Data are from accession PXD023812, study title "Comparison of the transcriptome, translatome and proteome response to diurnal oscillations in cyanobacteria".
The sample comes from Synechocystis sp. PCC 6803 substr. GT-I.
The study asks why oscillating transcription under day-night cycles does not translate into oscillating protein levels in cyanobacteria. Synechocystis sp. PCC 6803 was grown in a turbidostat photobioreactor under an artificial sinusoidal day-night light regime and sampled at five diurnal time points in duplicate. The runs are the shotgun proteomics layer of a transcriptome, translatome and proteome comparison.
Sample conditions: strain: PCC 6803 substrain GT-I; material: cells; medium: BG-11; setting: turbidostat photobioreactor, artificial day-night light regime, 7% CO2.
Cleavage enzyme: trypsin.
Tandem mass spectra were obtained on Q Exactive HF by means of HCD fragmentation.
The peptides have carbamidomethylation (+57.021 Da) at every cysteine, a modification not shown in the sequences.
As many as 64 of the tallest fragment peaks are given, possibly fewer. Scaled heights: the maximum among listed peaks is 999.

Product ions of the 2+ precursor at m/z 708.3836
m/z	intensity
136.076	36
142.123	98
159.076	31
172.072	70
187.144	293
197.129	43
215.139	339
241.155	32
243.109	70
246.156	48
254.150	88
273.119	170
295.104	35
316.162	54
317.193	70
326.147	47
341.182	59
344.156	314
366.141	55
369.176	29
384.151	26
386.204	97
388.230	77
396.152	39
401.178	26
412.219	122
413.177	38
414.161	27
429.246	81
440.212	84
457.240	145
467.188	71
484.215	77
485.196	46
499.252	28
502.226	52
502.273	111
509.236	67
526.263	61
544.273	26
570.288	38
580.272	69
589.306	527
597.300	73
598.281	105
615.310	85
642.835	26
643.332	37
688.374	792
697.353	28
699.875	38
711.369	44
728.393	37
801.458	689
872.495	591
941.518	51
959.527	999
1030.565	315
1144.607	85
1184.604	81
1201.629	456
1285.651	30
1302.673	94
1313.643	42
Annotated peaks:
mz,ion
959.527,y10
688.374,y7
801.458,y8
872.495,y9
589.306,y6
1201.629,y13
215.139,b2
1030.565,y11
344.156,int. TGNA
187.144,a2
273.119,int. TGN
457.240,b5
502.273,y5
598.281,b7-NH3
386.204,b4
1302.673,y14
254.150,b3-H2O
615.310,b7
1144.607,y12
440.212,b5-NH3
1184.604,y13-NH3
429.246,a5
388.230,y4
597.300,b7-H2O
172.072,int. GN
243.109,int. GNA
317.193,y3
526.263,b6-H2O
941.518,y10-H2O
246.156,y2
711.369,b8-NH3
197.129,b2-H2O
699.875,prec-NH3 2+
728.393,b8
643.332,y14-NH3 2+
159.076,int. TG
1285.651,y14-NH3
369.176,b4-NH3
544.273,b6
642.835,y14-H2O 2+
Likeliest peptide: ITGNASAIVSNAARA
Est. probability: 0.99
PTMs: none; Theoretical neutral mass: 1414.7528 Da; Backbone bonds with an ion: 13 of 14; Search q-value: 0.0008; Organism: Synechocystis sp.; Observed mass: 1414.753 Da; Termini: one end was not made by the enzyme; Residues the ladder does not order: R14-A15